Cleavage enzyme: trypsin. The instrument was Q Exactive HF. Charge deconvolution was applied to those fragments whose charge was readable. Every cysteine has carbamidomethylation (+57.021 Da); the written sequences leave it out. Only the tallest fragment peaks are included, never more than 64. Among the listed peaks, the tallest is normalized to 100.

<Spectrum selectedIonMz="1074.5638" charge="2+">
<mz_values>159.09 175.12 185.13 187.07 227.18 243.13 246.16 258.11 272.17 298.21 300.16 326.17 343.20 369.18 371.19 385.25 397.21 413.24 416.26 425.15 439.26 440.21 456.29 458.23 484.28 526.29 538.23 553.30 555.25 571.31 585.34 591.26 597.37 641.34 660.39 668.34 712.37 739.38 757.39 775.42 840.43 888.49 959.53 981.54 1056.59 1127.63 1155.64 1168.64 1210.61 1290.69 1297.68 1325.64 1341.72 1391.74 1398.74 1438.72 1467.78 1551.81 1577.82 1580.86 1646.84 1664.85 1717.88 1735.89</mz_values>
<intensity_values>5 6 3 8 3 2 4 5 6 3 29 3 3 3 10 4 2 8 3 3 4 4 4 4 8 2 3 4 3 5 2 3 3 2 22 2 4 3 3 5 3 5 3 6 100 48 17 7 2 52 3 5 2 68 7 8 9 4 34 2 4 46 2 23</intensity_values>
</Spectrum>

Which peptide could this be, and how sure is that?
{"GELLASWTYAPALDLMAVAR": "confident"}

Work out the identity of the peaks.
[(159.09, "Imm-W"), (175.12, "y1"), (185.13, "internal-LA"), (187.07, "b2"), (227.18, "internal-LL"), (243.13, "internal-EL"), (246.16, "y2"), (298.21, "internal-LLA"), (300.16, "b3"), (385.25, "a4"), (397.21, "internal-PALD"), (413.24, "b4"), (416.26, "y4"), (484.28, "b5"), (538.23, "internal-SWTY"), (553.30, "b6-H2O"), (571.31, "b6"), (660.39, "y6"), (739.38, "b7-H2O"), (757.39, "b7"), (775.42, "y7"), (840.43, "b8-H2O"), (959.53, "y9"), (981.54, "y18²⁺"), (1056.59, "y10"), (1127.63, "y11"), (1290.69, "y12"), (1391.74, "y13"), (1577.82, "y14"), (1646.84, "y15-H2O"), (1664.85, "y15"), (1717.88, "y16-H2O"), (1735.89, "y16")]

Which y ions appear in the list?
y1, y2, y4, y6, y7, y9, y10, y11, y12, y13, y14, y15, y16 and y18.